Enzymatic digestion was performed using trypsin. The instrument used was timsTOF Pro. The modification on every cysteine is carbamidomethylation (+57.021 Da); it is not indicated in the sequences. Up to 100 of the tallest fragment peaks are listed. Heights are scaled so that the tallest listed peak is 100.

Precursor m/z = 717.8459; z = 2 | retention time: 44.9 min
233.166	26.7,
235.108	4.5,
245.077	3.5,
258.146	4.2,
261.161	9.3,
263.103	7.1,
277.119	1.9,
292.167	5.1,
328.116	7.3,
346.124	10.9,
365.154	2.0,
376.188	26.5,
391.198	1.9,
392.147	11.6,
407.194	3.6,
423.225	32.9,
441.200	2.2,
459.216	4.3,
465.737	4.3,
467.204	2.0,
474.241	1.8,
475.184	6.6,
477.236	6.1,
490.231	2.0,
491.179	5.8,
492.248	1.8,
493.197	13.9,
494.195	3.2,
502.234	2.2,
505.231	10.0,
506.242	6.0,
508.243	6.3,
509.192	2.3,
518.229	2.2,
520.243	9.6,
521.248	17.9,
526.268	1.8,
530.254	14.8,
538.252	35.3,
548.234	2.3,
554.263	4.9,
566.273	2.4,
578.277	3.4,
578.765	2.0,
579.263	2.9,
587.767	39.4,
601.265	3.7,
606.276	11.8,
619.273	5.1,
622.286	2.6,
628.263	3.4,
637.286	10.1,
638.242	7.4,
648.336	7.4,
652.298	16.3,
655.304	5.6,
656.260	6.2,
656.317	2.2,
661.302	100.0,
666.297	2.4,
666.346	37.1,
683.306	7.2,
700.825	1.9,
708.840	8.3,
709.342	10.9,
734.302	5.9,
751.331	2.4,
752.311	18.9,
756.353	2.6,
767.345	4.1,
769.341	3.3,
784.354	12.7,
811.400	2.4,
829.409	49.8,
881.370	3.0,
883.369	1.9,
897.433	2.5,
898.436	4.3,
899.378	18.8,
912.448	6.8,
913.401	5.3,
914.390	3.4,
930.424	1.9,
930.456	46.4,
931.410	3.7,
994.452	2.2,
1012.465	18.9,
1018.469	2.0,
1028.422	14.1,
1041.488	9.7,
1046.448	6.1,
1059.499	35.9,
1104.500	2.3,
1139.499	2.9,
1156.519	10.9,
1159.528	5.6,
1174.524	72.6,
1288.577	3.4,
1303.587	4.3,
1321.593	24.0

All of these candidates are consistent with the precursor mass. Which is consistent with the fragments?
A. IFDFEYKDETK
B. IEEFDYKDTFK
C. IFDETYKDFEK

IFDETYKDFEK, labeled C. b and y ions that find a matching peak: 11 for A, 3 for B and 21 for C.

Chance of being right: 0.99
Fragment matches: 233.166 [a2] | 235.108 [int(FD-CO)] | 245.077 [int(DE)] | 258.146 [y2-H2O] | 261.161 [b2] | 263.103 [int(FD)] | 277.119 [int(FE)] | 292.167 [int(YK)] | 328.116 [int(DET-H2O)] | 346.124 [int(DET)] | 376.188 [b3] | 391.198 [int(KDF)] | 392.147 [int(FDE)] | 407.194 [int(YKD)] | 423.225 [y3] | 465.737 [y7^2+] | 477.236 [a4] | 493.197 [int(FDET)] | 505.231 [b4] | 508.243 [int(TYKD)] | 509.192 [int(DETY)] | 520.243 [y4-H2O] | 521.248 [y8-H2O^2+] | 530.254 [y8^2+] | 538.252 [y4] | 554.263 [int(YKDF)] | 578.765 [y9-H2O^2+] | 587.767 [y9^2+] | 606.276 [b5] | 648.336 [y5-H2O] | 652.298 [y10-H2O^2+] | 661.302 [y10^2+] | 666.346 [y5] | 708.840 [precursor-H2O^2+] | 709.342 [precursor-H2O^2+ isotope] | 751.331 [b6-H2O] | 769.341 [b6] | 811.400 [y6-H2O] | 829.409 [y6] | 897.433 [b7] | 912.448 [y7-H2O] | 930.456 [y7] | 994.452 [b8-H2O] | 1012.465 [b8] | 1041.488 [y8-H2O] | 1059.499 [y8] | 1156.519 [y9-H2O] | 1159.528 [b9] | 1174.524 [y9] | 1288.577 [b10] | 1303.587 [y10-H2O] | 1321.593 [y10]